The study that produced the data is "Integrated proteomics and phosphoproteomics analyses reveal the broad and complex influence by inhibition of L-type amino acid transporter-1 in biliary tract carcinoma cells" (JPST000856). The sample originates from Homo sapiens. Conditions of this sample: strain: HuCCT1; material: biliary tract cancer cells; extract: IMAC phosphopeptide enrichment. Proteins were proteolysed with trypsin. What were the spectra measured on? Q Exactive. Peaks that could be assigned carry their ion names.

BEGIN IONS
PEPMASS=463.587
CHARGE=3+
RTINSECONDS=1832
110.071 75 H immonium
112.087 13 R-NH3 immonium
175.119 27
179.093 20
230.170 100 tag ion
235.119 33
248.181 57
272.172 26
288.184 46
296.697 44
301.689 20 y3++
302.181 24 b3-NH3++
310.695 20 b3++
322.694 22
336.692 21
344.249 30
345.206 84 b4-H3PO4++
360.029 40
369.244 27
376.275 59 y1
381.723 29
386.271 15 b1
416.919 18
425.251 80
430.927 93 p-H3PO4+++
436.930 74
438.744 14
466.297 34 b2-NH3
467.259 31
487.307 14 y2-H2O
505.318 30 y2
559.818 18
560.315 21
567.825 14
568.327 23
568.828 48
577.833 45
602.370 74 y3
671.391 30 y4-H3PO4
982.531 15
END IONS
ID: (tmt)-RPHS(ph)PEK(tmt)
Probability correct: 99%
Molecular formula: C52[13C]8H100N15[15N]2O18P | Theoretical neutral mass: 1387.7379 Da | Intensity explained: 45% | Cleavages seen: 5 of 6 | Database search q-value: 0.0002 | Source protein: Nuclear cap-binding protein subunit 3 (NCBP3, Q53F19) | Protein positions: 497-503 | Taxon: Homo sapiens | Neutral mass: 1387.739 Da